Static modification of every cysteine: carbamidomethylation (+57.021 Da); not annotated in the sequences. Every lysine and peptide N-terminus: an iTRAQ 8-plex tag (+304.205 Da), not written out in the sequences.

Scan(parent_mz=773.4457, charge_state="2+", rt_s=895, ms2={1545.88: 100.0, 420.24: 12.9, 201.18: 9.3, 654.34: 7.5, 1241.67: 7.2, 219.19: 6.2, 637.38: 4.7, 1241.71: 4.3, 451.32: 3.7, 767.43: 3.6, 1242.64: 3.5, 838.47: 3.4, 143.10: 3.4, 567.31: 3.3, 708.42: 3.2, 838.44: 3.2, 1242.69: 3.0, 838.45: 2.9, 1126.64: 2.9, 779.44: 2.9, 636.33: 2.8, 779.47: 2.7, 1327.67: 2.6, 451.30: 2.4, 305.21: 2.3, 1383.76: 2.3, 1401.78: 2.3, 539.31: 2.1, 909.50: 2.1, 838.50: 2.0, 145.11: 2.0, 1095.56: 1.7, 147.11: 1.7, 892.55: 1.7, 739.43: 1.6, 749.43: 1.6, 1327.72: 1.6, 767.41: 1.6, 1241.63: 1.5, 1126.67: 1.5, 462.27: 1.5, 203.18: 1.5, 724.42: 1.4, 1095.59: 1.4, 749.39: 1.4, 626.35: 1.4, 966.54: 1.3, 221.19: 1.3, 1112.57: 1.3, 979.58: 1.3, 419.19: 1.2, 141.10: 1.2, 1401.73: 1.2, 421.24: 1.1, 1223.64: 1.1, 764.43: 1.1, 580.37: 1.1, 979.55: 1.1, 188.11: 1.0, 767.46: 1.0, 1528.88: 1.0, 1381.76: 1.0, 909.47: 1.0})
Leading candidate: DFSIAAGEK, very strong
Molecular formula: C55[13C]14H112N16[15N]2O21
Theoretical neutral mass: 1544.8660 Da
Bonds covered: 8 of 8
Annotation:
305.21 → cleaved tag
420.24 → b1
451.32 → y1
539.31 → a2
567.31 → b2
580.37 → y2
626.35 → a3
636.33 → b3-H2O
637.38 → y3
654.34 → b3
708.42 → y4
739.43 → a4
764.43 → p-H2O++
767.43 → b4
779.47 → y5
838.45 → b5
892.55 → y6
909.50 → b6
966.54 → b7
979.58 → y7
1095.56 → b8
1126.64 → y8
1545.88 → p

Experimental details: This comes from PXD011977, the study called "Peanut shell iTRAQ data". The sample was sourced from Arachis hypogaea. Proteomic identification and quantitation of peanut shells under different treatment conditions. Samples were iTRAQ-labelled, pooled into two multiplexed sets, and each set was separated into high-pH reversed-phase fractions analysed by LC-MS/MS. Experimental condition: run type: fraction series; material: shell; extract: high-pH reversed-phase peptide fraction; itraq channels: mixed treatment conditions. Cleaved with trypsin. MS/MS acquired on TripleTOF 5600.